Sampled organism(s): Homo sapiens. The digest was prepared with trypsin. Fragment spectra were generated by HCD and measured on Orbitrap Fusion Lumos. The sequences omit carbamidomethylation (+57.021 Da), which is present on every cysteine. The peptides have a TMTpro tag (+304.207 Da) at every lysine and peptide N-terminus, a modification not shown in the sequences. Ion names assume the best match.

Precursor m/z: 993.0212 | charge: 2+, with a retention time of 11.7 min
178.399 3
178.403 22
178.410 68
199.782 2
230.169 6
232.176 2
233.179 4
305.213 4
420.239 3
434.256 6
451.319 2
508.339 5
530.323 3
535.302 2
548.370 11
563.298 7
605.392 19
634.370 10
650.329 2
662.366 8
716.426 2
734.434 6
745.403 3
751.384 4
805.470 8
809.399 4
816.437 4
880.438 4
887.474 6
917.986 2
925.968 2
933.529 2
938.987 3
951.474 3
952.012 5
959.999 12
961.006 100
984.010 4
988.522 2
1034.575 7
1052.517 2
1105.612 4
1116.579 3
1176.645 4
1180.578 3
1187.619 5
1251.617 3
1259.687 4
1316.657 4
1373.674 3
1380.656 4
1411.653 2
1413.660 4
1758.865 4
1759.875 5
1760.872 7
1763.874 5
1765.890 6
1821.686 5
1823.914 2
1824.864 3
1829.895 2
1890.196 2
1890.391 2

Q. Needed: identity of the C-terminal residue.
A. Lysine, K.

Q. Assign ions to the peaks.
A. y1+ = 451.319; y2+ = 548.370; y3+ = 605.392; y4+ = 734.434; y5+ = 805.470; y6+ = 933.529; y7+ = 1034.575; y8+ = 1105.612; y9+ = 1176.645; b1+ = 434.256; b2+ = 563.298; b3+ = 662.366; b4+ = 809.399; b5+ = 880.438; b6+ = 951.474; b7+ = 1052.517; b8+ = 1180.578; b9+ = 1251.617; b10+ = 1380.656; y4-H2O+ = 716.426; y10-CH4SO+ = 1259.687; b4-CH4SO+ = 745.403; b5-CH4SO+ = 816.437; b6-CH4SO+ = 887.474; b7-CH4SO+ = 988.522; b8-CH4SO+ = 1116.579; b9-CH4SO+ = 1187.619; b10-CH4SO+ = 1316.657; b11-CH4SO+ = 1373.674; a2+ = 535.302; a3+ = 634.370; cleaved tag = 305.213

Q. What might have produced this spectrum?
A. EEVM[Oxidation]AATQAEGPK
Match confidence: very likely

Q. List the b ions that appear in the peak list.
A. b1, b2, b3, b4, b5, b6, b7, b8, b9 and b10.

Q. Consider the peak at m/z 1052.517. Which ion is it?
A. m/z 1052.517 is identified as b7+, representing the first 7 residues (EEVMAAT), charge 1+.

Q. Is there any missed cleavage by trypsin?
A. No missed sites.

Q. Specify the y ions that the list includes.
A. y1, y2, y3, y4, y5, y6, y7, y8 and y9.